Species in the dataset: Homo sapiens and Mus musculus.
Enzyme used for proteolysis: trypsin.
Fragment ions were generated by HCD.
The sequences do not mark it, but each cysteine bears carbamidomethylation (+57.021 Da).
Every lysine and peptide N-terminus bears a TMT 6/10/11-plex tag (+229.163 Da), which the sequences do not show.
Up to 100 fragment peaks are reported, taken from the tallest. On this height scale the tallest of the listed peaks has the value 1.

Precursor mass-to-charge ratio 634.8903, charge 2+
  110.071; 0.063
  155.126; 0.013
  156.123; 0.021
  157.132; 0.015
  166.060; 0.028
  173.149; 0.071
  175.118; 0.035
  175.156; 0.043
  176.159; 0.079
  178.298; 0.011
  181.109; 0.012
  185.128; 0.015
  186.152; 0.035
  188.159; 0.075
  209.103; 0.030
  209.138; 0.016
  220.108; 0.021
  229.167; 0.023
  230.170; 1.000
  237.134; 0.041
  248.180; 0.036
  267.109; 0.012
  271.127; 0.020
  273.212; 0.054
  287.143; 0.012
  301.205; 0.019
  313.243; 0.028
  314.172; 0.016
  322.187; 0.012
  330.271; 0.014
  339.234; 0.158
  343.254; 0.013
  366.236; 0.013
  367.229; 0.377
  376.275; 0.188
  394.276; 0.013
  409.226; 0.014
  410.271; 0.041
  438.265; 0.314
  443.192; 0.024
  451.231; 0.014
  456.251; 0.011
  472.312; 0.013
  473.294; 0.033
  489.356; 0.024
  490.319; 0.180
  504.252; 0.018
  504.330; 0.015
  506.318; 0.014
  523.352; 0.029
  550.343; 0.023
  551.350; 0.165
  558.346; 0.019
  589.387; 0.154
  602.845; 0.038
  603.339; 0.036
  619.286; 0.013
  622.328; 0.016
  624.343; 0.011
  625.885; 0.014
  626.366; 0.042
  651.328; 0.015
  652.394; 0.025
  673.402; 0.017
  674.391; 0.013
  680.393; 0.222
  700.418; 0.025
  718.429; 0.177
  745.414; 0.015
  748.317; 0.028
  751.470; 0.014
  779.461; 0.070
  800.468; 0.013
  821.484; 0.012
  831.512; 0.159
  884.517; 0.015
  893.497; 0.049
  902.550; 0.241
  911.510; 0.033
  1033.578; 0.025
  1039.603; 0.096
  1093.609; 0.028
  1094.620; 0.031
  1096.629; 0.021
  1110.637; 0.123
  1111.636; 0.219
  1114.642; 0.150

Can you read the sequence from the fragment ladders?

In neutral form, the 2+ precursor at m/z 634.8903 has a mass of 1267.766 Da.

y ladder from the C-terminus, baseline water + proton = 19.018:
y1 376.275: +357.257 = K(+229.16)
y2 490.319: +114.044 = N
y3 589.387: +99.068 = V
y4 718.429: +129.042 = E
y5 831.512: +113.083 = L/I
y6 902.550: +71.038 = A
Going from the last y ion to the whole peptide (MH+): 366.22 = H with the terminal +229.16

b ions: N-terminus first, starting mass one proton (1.007):
b1 367.229: +366.222 = H with the terminal +229.16
b2 438.265: +71.036 = A
b3 551.350: +113.085 = L/I
b4 680.393: +129.043 = E
b5 779.461: +99.068 = V
b6 893.497: +114.036 = N
What remains between the final b ion and the whole peptide (MH+, less water)? 357.27 = K(+229.16)

This spectrum was matched to HAIEVNK, which has a computed mass of 1267.765 Da. The ladders do not distinguish L from I.

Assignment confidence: 99%
Assigned peaks: y_1 376.275; y_2 490.319; y_3 589.387; y_4 718.429; y_5 831.512; y_6 902.550; b_1 367.229; b_2 438.265; b_3 551.350; b_4 680.393; b_5 779.461; b_6 893.497; y_2-NH3 473.294; y_4-H2O 700.418; a_1 339.234; a_2 410.271; a_3 523.352; a_4 652.394; a_5 751.470; precursor-H2O++ 625.885; AI-CO internal 157.132; AI internal 185.128; AIE internal 314.172; H immonium 110.071; whole tag 230.170